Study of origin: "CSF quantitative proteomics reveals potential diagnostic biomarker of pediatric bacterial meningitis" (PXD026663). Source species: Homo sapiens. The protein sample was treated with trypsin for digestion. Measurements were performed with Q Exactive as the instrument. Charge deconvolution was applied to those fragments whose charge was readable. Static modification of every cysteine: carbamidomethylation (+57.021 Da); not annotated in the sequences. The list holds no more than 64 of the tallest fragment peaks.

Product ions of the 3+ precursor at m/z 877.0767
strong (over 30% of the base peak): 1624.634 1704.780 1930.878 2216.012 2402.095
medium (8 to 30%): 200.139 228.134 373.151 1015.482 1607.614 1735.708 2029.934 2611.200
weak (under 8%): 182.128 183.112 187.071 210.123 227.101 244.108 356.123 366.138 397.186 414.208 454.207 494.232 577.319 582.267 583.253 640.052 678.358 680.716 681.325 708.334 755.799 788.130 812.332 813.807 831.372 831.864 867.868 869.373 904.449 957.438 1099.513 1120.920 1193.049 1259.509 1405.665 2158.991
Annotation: y5 (577.319) | y6 +T (678.358) | y8 +PE (904.449) | y12 (1405.665) | y15 +PSD (1704.780) | y17 +PE (1930.878) | y18 +V (2029.934) | y18^2 (1015.482) | y19 +E (2158.991) | y20 +G (2216.012) | y21 +W (2402.095) | b2 +QV (228.134) | b3 +W (414.208) | y17-17^2 (957.438) | y20-18^2 (1099.513) | y21-17^2 (1193.049) | b2-18 (210.123) | b3-17 (397.186) | b4-17 (454.207) | b5-18 (582.267) | b5-17 (583.253) | b6-18 (681.325) | a2 (200.139) | internal GE (187.071) | internal PE (227.101) | internal WG (244.108) | internal WGE (373.151)
Potential peptides: {"QVWGEVPEPSDRSEEPETPAAYR": 0.90}
Monoisotopic mass: 2628.2092 Da
Precursor mass error: -0.4 ppm
Matched intensity: 71%
Protein's organism: Homo sapiens
Precursor neutral mass: 2628.208 Da
Residues whose order the peaks leave open: Q1-V2, P7-E8, P9-D11, R12-E15, P16-E17, P19-R23